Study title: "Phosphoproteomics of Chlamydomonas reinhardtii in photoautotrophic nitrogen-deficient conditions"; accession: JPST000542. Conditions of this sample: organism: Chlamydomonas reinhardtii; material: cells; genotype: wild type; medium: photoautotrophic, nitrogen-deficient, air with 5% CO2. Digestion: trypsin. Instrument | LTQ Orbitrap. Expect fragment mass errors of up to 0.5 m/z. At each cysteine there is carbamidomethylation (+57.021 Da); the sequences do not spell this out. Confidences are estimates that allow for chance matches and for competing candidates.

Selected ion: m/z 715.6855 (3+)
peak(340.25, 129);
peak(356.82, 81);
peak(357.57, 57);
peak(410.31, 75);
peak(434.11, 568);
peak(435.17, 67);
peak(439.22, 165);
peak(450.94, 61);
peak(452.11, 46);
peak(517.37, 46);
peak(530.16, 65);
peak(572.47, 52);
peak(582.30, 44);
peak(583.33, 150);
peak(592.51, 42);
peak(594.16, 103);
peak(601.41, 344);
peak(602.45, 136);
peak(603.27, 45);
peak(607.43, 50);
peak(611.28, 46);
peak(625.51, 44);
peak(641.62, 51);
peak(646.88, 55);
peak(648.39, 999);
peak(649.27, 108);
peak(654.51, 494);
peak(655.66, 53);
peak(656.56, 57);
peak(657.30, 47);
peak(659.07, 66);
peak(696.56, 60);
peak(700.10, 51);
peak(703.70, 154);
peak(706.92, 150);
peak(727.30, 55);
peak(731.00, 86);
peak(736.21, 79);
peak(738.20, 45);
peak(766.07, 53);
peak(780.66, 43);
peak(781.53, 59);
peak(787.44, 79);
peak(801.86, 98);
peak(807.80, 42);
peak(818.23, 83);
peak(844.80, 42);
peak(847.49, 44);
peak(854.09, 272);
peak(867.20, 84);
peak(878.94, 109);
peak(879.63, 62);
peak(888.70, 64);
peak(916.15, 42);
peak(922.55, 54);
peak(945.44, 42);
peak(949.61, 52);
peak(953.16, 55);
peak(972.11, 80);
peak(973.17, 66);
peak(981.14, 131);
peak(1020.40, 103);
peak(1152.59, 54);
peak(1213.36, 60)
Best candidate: LAPLGAAAAAAAAGAGAAAGSGSS(ph)PR
Confidence in the match: very likely, 95%
Mass error: -1.3 ppm
Bond coverage: 7 of 25
Observed mass: 2144.035 Da
Order taken from the database: L1-A2, P3-G5, G14-S21, G22-S23, S24-R26
Assignments:
* 439.22 = y(3) +S(ph)PR
* 583.33 = y(5) +GS
* 847.49 = y(21)++
* 981.14 = y(24)++ +PLG
* 594.16 = b(7)
* 949.61 = b(12)
* 1020.40 = b(13) +A
* 854.09 = b(23)++
* 972.11 = y(24)-H2O++
* 434.11 = b(5)-H2O
* 801.86 = b(22)-H2O++ or b(22)-NH3++